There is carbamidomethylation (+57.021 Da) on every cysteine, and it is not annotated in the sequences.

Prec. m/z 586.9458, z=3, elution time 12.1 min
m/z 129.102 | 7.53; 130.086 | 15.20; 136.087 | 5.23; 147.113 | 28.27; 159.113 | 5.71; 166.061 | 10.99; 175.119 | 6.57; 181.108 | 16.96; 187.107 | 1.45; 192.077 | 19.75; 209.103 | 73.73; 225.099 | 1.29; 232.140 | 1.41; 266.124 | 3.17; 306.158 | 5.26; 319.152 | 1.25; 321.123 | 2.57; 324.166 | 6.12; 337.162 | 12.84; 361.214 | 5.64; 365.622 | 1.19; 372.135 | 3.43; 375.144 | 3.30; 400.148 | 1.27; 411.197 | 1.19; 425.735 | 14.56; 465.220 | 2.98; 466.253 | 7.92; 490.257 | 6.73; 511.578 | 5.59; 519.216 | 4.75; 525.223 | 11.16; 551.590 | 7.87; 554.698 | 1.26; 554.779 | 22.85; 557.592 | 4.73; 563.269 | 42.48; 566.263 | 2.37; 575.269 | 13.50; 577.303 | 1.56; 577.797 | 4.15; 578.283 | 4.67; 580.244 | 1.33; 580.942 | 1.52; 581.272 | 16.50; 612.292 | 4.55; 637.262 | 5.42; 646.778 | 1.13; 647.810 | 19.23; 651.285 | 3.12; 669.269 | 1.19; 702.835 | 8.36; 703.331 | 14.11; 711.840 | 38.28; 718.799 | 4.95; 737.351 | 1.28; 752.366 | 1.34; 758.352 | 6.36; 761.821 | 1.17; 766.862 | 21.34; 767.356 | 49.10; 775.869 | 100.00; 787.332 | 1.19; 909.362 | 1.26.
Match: AHQQADEEERVPHGR
Reliability: very high
Modifications: none
Formula: C71H111N27O26
Matched intensity: 71%
Backbone bonds with an ion: 12 of 14
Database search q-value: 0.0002
Measured neutral mass: 1757.816 Da
Residues the ladder does not order: R10-V11, P12-H13
Labelled peaks:
m/z 129.102 | 7.53 <unknown>; 130.086 | 15.20 <unknown>; 136.087 | 5.23 <unknown>; 147.113 | 28.27 <unknown>; 159.113 | 5.71 <unknown>; 166.061 | 10.99 <unknown>; 175.119 | 6.57 <y1>; 181.108 | 16.96 <a2>; 187.107 | 1.45 <unknown>; 192.077 | 19.75 <unknown>; 209.103 | 73.73 <b2>; 225.099 | 1.29 <unknown>; 232.140 | 1.41 <y2>; 266.124 | 3.17 <internal HQ>; 306.158 | 5.26 <unknown>; 319.152 | 1.25 <b3-H2O>; 321.123 | 2.57 <unknown>; 324.166 | 6.12 <unknown>; 337.162 | 12.84 <b3>; 361.214 | 5.64 <y6++>; 365.622 | 1.19 <unknown>; 372.135 | 3.43 <unknown>; 375.144 | 3.30 <unknown>; 400.148 | 1.27 <unknown>; 411.197 | 1.19 <unknown>; 425.735 | 14.56 <y7++>; 465.220 | 2.98 <b4>; 466.253 | 7.92 <y4>; 490.257 | 6.73 <y8++>; 511.578 | 5.59 <unknown>; 519.216 | 4.75 <unknown>; 525.223 | 11.16 <unknown>; 551.590 | 7.87 <unknown>; 554.698 | 1.26 <unknown>; 554.779 | 22.85 <y9++>; 557.592 | 4.73 <unknown>; 563.269 | 42.48 <y14+++>; 566.263 | 2.37 <unknown>; 575.269 | 13.50 <unknown>; 577.303 | 1.56 <unknown>; 577.797 | 4.15 <unknown>; 578.283 | 4.67 <unknown>; 580.244 | 1.33 <unknown>; 580.942 | 1.52 <precursor-H2O+++>; 581.272 | 16.50 <precursor-NH3+++>; 612.292 | 4.55 <y10++>; 637.262 | 5.42 <unknown>; 646.778 | 1.13 <unknown>; 647.810 | 19.23 <y11++>; 651.285 | 3.12 <b6>; 669.269 | 1.19 <unknown>; 702.835 | 8.36 <y12-H2O++>; 703.331 | 14.11 <y12-NH3++>; 711.840 | 38.28 <y12++>; 718.799 | 4.95 <unknown>; 737.351 | 1.28 <unknown>; 752.366 | 1.34 <unknown>; 758.352 | 6.36 <unknown>; 761.821 | 1.17 <unknown>; 766.862 | 21.34 <y13-H2O++>; 767.356 | 49.10 <y13-NH3++>; 775.869 | 100.00 <y13++>; 787.332 | 1.19 <unknown>; 909.362 | 1.26 <b8>.

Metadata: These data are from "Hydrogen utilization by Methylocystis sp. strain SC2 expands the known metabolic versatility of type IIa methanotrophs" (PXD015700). Biological source: Methylocystis hydrogenophila. The peptides result from digestion with trypsin. Instrument used: Q Exactive.